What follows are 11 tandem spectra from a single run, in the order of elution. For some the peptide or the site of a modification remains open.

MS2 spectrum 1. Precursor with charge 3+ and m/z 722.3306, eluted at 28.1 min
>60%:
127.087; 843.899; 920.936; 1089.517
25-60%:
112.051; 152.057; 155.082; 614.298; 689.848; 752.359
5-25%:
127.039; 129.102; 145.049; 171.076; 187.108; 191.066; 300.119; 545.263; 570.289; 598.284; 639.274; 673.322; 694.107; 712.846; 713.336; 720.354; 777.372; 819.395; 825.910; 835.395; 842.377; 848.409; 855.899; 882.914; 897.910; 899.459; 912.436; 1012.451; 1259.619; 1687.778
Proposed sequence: no confident match
Neutral mass: 2163.970 Da

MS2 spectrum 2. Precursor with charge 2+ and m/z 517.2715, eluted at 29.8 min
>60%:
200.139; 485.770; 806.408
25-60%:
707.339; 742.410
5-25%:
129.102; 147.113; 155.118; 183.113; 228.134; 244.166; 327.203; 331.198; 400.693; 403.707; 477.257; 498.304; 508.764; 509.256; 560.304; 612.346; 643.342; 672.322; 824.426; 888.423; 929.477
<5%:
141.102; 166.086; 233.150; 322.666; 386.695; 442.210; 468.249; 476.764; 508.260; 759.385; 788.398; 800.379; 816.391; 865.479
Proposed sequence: no reliable match
Neutral mass: 1032.528 Da

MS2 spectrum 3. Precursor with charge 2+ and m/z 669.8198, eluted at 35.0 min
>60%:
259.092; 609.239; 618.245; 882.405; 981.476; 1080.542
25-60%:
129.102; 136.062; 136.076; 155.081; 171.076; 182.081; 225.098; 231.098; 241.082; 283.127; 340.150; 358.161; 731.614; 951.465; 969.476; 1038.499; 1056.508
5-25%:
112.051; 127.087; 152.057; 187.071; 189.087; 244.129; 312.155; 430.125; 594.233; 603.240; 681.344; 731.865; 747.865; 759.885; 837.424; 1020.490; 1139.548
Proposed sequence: EEVVGRANNSTY (confident, 99%)
Explained intensity: 56%
Cleavages seen: 6 of 11
Organism: Homo sapiens
Neutral mass: 1337.625 Da
Ions assigned:
* 259.092 = b2
* 981.476 = y9
* 882.405 = y8
* 1080.542 = y10
* 231.098 = a2
* 340.150 = b3-H2O
* 182.081 = y1
* 358.161 = b3
* 171.076 = int ST-H2O
* 283.127 = y2
* 1056.508 = b10
* 1038.499 = b10-H2O
* 241.082 = b2-H2O
* 951.465 = b9-H2O
* 969.476 = b9
* 136.076 = imm. Y
* 837.424 = b8-H2O
* 189.087 = int ST
* 1139.548 = b11-H2O

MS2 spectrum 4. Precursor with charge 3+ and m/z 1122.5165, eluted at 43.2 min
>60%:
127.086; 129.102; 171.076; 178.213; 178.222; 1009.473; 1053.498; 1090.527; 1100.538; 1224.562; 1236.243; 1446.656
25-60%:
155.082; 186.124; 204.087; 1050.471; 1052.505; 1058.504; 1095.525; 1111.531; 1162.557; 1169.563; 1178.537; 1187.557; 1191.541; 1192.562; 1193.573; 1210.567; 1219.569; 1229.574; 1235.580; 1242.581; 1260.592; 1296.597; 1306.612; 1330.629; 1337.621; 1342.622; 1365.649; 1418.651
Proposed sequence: unidentified
Neutral mass: 3364.528 Da

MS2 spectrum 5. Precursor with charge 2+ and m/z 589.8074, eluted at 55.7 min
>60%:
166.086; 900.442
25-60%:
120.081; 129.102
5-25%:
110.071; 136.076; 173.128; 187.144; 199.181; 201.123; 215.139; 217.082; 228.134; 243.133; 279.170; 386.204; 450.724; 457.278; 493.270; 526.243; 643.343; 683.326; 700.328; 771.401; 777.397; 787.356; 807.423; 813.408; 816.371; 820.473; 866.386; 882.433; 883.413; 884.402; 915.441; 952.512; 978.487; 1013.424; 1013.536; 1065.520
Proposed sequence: ISKQDAQELF (confident, 98%)
Explained intensity: 57%
Cleavages seen: 7 of 9
Organism: Homo sapiens
Neutral mass: 1177.600 Da
Ions assigned:
* 900.442 = b8
* 166.086 = y1
* 120.081 = imm. F
* 450.724 = b8 2+
* 279.170 = y2
* 771.401 = b7
* 883.413 = b8-NH3
* 215.139 = int EL-CO
* 1065.520 = y9
* 201.123 = b2
* 386.204 = b7 2+
* 882.433 = b8-H2O
* 643.343 = b6
* 1013.536 = b9
* 978.487 = y8
* 243.133 = int EL
* 173.128 = a2
* 457.278 = b4

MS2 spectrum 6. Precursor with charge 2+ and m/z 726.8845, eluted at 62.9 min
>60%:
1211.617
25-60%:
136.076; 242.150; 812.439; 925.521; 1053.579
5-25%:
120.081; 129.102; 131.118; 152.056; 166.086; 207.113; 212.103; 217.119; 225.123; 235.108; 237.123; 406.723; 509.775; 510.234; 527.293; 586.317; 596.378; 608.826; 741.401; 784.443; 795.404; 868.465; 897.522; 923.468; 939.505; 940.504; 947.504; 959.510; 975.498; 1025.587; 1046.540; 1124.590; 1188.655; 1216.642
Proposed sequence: unidentified
Neutral mass: 1451.754 Da

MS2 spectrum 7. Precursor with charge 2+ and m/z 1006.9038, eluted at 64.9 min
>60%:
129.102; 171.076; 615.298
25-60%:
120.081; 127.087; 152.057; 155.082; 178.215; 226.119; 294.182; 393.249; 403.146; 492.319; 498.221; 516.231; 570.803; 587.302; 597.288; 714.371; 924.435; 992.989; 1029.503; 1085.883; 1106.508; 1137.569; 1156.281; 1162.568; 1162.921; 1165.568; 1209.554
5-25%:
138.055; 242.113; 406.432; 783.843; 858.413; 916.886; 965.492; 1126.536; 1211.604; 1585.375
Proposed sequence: unidentified
Neutral mass: 2011.793 Da

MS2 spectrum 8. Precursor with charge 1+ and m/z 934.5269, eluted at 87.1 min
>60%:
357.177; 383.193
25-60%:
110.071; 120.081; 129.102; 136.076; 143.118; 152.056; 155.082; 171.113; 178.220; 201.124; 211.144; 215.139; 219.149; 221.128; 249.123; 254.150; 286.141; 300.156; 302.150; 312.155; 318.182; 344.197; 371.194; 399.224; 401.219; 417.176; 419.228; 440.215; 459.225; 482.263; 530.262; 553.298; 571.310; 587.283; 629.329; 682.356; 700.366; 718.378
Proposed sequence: AVADLTFVV (fairly confident, 90%)
Explained intensity: 33%
Cleavages seen: 4 of 8
Organism: Homo sapiens
Neutral mass: 933.520 Da
Ions assigned:
* 357.177 = b4
* 120.081 = imm. F
* 300.156 = int ADL
* 553.298 = b6-H2O
* 171.113 = b2
* 143.118 = a2
* 700.366 = b7-H2O
* 571.310 = b6
* 286.141 = int VAD
* 718.378 = b7
* 399.224 = int VADL

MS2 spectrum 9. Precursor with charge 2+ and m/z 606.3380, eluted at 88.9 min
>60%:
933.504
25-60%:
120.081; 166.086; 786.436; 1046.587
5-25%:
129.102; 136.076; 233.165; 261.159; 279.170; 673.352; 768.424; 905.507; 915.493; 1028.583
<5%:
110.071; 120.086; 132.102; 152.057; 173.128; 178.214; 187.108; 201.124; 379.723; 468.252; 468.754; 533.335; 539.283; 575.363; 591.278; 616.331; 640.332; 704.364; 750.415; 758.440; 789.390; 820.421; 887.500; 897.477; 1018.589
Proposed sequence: KTLGTDGLFLF (fairly confident, 95%)
Explained intensity: 79%
Cleavages seen: 5 of 10
Organism: Homo sapiens
Neutral mass: 1210.661 Da
Ions assigned:
* 933.504 = b9
* 120.081 = imm. F
* 786.436 = b8
* 166.086 = y1
* 1046.587 = b10
* 279.170 = y2
* 915.493 = b9-H2O
* 905.507 = a9
* 768.424 = b8-H2O
* 1028.583 = b10-H2O
* 261.159 = y2-H2O
* 673.352 = b7
* 1018.589 = a10
* 758.440 = a8
* 616.331 = b6

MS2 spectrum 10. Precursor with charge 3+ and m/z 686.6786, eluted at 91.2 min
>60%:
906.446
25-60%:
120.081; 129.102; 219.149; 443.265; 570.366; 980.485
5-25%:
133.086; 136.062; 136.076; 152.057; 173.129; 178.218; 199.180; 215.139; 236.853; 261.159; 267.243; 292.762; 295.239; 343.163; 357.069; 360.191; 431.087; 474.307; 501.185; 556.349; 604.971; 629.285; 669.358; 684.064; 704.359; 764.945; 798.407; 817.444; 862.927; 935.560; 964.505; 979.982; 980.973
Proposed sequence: no reliable match
Neutral mass: 2057.014 Da

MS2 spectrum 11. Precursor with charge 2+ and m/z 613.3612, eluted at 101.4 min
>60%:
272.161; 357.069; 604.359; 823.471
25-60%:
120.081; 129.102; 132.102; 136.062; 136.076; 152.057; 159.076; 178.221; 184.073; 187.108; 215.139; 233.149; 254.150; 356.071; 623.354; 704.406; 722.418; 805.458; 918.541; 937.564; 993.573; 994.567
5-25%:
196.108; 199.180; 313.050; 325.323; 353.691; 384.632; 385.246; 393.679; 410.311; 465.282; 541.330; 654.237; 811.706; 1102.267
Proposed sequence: unassigned
Neutral mass: 1224.708 Da

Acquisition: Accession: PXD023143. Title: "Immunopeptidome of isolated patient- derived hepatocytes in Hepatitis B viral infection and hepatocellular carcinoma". The sample originates from Homo sapiens. Recorded for this sample: extract: HLA-I bound peptides (immunoprecipitation). The workflow contained no protease digestion step. Acquired on Orbitrap Fusion Lumos with HCD.